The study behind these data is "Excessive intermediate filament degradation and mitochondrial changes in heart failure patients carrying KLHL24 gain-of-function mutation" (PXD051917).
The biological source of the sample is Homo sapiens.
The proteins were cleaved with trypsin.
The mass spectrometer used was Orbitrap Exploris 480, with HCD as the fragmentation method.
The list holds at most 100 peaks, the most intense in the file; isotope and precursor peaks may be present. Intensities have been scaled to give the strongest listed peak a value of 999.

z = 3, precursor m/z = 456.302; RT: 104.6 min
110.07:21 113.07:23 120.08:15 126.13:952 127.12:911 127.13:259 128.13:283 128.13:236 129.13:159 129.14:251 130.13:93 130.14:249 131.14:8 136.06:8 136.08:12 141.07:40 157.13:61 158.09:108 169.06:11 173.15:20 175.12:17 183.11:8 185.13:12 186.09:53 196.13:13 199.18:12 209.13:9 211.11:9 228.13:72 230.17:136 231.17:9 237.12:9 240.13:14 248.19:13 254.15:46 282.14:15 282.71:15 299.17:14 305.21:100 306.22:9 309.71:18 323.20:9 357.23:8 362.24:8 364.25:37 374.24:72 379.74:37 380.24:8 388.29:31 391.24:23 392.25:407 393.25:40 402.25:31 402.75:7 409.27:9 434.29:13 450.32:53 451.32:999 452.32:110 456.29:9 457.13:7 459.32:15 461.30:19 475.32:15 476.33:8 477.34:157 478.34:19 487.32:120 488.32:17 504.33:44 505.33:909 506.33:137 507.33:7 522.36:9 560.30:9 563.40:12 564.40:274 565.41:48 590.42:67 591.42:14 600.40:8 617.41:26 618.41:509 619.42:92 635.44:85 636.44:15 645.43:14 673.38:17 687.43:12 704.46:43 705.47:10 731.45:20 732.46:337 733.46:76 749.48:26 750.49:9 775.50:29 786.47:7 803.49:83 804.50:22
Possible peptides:
* (+304.21)-SLLNALK(+304.21) (confidence 0.90)
* (+304.21)-SIINALK(+304.21) (confidence 0.10)
PTMs: a TMTpro tag on the N-terminus and a TMTpro tag on K7
Calculated monoisotopic mass: 1365.8841 Da
Matched intensity: 90%
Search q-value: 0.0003
Residues whose order the peaks leave open: none
Peak assignments (top candidate):
451.32 y1 +K(+304.21)
564.40 y2 +L
282.71 y2 2+
635.44 y3 +A
749.48 y4 +N
392.25 b1 +(+304.21)-S
505.33 b2 +L
618.41 b3 +L
732.46 b4 +N
803.49 b5 +A
434.29 y1-NH3
309.71 y3-NH3 2+
487.32 b2-H2O
600.40 b3-H2O
786.47 b5-NH3
364.25 a1
477.34 a2
590.42 a3
704.46 a4
775.50 a5
157.13 AL-CO internal
158.09 NA-CO internal
185.13 AL internal
186.09 NA internal
228.13 LN internal
299.17 LNA internal
305.21 tag ion
126.13 tag reporter
127.12 tag reporter
127.13 tag reporter
128.13 tag reporter
128.13 tag reporter
129.13 tag reporter
129.14 tag reporter
130.13 tag reporter
130.14 tag reporter
131.14 tag reporter
306.22 tag ion isotope
393.25 b1 isotope
452.32 y1 isotope
478.34 a2 isotope
488.32 b2-H2O isotope
506.33 b2 isotope
507.33 b2 2nd isotope
565.41 y2 isotope
591.42 a3 isotope
619.42 b3 isotope
636.44 y3 isotope
705.47 a4 isotope
733.46 b4 isotope
750.49 y4 isotope
804.50 b5 isotope